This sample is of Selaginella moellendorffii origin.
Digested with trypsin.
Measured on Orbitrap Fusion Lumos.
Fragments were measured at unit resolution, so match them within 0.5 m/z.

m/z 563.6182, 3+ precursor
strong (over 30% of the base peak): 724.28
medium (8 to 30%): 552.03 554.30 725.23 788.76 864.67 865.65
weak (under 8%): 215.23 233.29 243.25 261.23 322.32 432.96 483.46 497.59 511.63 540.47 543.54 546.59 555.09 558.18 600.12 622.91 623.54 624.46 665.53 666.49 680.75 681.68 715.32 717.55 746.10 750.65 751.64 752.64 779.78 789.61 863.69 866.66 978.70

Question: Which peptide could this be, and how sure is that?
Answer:
1) LESDLPGLFYAGNHR (confidence 99%)

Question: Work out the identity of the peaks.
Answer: a2+ 215.23 | b2+ 243.25 | y7++ 432.96 | y4+ 483.46 | y5+ 554.30 | y11++ 622.91 | y6+ 717.55 | y13++ 724.28 | y14++ 788.76 | y7+ 864.67 | y7+ 13C 865.65

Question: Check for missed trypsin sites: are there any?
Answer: Missed cleavages: none.

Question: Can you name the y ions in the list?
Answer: y4, y5, y6, y7, y11, y13 and y14.

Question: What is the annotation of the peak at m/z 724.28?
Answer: m/z 724.28: y13++, the last 13 residues (SDLPGLFYAGNHR), charge 2+.

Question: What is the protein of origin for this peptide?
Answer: Protoporphyrinogen oxidase (SELMODRAFT_271323, D8S5L9), residues 464 to 478; it is shared, with other genes numbering 1.